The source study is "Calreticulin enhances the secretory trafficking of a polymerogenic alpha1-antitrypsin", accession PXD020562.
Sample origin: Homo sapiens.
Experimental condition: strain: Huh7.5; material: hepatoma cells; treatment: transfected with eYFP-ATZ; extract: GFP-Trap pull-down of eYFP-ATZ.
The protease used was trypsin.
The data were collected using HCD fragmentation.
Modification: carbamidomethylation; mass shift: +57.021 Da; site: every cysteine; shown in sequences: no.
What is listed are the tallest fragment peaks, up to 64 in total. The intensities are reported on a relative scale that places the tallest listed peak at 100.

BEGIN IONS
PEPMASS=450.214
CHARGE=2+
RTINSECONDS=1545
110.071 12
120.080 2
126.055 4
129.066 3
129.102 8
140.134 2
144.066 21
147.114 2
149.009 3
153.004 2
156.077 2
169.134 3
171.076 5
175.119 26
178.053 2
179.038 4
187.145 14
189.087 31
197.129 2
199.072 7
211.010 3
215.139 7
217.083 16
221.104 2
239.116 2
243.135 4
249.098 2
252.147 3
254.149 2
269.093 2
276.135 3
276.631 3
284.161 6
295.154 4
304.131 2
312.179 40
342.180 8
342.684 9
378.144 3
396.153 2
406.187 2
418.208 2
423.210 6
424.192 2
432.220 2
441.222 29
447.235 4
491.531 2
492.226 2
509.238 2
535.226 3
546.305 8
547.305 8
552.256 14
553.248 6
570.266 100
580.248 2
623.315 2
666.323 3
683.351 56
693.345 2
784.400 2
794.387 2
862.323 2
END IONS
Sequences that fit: {"DTIEEHR": "99%"}
Formula: C36H58N12O15
Matched intensity: 73%
Backbone bonds with an ion: 6 of 6
Neutral mass: 898.413 Da
Order taken from the database: none
Ion assignments: y4+ (570.27), y5+ (683.35), y2+ (312.18), a2+ (189.09), y3+ (441.22), y1+ (175.12), b2+ (217.08), internal-TI-CO (187.15), y4-H2O+ (552.26), immonium H (110.07), y5++ (342.18), b2-H2O+ (199.07), internal-TI (215.14), y3-H2O+ (423.21), y2-NH3+ (295.15), internal-IE (243.14), y5-NH3+ (666.32), internal-EEH-H2O (378.14), y4-H2O++ (276.63), internal-EEH (396.15), internal-TI-H2O (197.13), y6+ (784.40), internal-IEEH (509.24), y3-NH3+ (424.19)